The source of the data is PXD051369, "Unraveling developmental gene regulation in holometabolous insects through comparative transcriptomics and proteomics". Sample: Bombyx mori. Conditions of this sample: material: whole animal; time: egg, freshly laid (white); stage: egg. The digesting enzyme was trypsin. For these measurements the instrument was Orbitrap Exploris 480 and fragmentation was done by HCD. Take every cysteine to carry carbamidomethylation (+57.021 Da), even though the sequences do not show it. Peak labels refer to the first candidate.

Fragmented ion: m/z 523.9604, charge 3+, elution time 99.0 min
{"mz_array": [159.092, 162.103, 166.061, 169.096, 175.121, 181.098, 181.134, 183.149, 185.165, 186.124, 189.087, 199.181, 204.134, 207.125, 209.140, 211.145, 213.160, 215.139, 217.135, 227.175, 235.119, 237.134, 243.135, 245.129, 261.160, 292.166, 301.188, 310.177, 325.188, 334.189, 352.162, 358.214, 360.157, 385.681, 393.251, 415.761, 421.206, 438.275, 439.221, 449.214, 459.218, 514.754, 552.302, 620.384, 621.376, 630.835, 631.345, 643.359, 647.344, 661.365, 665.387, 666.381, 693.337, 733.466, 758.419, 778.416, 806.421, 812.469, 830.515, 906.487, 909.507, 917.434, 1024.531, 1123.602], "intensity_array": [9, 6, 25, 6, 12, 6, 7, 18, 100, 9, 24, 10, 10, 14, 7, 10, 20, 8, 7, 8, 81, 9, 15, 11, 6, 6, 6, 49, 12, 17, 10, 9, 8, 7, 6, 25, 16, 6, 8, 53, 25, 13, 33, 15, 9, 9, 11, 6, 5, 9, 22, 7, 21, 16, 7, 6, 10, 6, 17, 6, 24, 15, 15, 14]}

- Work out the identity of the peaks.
  185.165 is a2; 213.160 is b2; 292.166 is y2-H2O; 310.177 is y2; 334.189 is int VPH; 352.162 is int HVD; 358.214 is int PFI; 360.157 is int DPF; 421.206 is y3-H2O; 439.221 is y3; 449.214 is int PHVD; 552.302 is y4; 630.835 is y10(2+); 643.359 is b6-H2O; 661.365 is b6; 665.387 is y5; 693.337 is int PHVDPF; 758.419 is b7; 909.507 is y7; 1024.531 is y8; 1123.602 is y9

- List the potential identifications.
  LVPHVDPFILEYK, 0.99

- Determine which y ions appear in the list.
  y2, y3, y4, y5, y7, y8, y9 and y10.

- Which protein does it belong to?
  Apolipophorins (A0A8R2AHC4), residues 1771 to 1783 (other genes whose proteins hold it: 2).

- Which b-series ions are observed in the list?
  b2, b6 and b7.

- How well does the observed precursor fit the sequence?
  The mass error is -0.6 ppm, as the calculated m/z is 523.9607.